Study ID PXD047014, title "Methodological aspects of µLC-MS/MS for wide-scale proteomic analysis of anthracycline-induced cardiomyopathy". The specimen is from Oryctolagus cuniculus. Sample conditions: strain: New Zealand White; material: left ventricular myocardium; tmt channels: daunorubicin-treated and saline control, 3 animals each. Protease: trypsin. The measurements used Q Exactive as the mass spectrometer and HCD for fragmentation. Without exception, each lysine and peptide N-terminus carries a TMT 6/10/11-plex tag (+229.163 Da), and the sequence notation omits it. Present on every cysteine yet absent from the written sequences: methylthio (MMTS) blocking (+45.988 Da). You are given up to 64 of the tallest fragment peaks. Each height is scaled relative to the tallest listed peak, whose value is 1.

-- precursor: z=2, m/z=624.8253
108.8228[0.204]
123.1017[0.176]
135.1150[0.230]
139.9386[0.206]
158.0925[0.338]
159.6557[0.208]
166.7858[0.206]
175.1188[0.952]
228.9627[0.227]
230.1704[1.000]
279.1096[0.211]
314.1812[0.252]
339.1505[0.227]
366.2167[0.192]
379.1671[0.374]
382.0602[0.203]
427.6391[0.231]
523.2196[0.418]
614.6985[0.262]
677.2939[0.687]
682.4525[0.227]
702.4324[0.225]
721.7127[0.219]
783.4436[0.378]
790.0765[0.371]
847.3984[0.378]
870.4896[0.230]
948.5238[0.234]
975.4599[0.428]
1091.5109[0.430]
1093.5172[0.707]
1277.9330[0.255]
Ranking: {"CSGPGLGAGVR": "near certain, 99%"}
Elemental formula: C48[13C]4H90N15[15N]O15S2
Bond coverage: 7 of 10
From protein: Filamin C (FLNC, A0A5F9DNN5)
Protein's organism: Oryctolagus cuniculus
Measured neutral mass: 1247.636 Da
Peaks accounted for: 158.0925 y1-NH3; 175.1188 y1; 230.1704 tag ion; 314.1812 y3-NH3; 379.1671 b1; 523.2196 b3; 677.2939 b5; 783.4436 y9; 847.3984 b7; 975.4599 b9